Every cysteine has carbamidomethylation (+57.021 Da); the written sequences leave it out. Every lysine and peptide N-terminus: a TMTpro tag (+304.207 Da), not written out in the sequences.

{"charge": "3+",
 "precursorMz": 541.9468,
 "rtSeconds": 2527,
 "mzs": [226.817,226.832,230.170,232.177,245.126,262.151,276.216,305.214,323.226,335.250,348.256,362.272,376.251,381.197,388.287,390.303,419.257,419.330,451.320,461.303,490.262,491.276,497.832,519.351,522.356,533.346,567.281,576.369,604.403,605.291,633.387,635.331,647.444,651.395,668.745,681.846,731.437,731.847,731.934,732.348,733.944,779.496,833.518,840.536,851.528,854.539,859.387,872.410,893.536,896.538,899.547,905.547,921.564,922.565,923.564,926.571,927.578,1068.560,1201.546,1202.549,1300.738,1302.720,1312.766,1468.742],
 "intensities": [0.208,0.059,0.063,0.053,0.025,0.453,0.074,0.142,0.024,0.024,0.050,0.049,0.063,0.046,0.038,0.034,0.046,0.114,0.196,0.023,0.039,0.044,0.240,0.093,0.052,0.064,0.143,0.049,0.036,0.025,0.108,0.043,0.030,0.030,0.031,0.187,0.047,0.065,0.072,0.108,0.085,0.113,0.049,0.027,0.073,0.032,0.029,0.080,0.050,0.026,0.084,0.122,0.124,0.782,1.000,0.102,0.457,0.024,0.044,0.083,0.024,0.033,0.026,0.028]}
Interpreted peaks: y2+ 262.15; y4+ 490.26; y5+ 605.29; y6++ 381.20; y10++ 567.28; b1+ 376.25; b2+ 491.28; b4+ 635.33; b10++ 681.85; y2-NH3+ 245.13; y7-NH3+ 859.39; a1+ 348.26; cleaved tag 305.21
ID: ADGSLDRDLDSR
Estimated probability: 0.99
Formula: C59[13C]7H111N19[15N]2O26 | Calculated monoisotopic mass: 1622.8185 Da | Matched intensity: 19% | Bonds covered: 7 of 11 | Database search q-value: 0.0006 | Precursor neutral mass: 1622.819 Da

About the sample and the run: Protein cleavage by trypsin. Spectra were acquired on Orbitrap Fusion Lumos.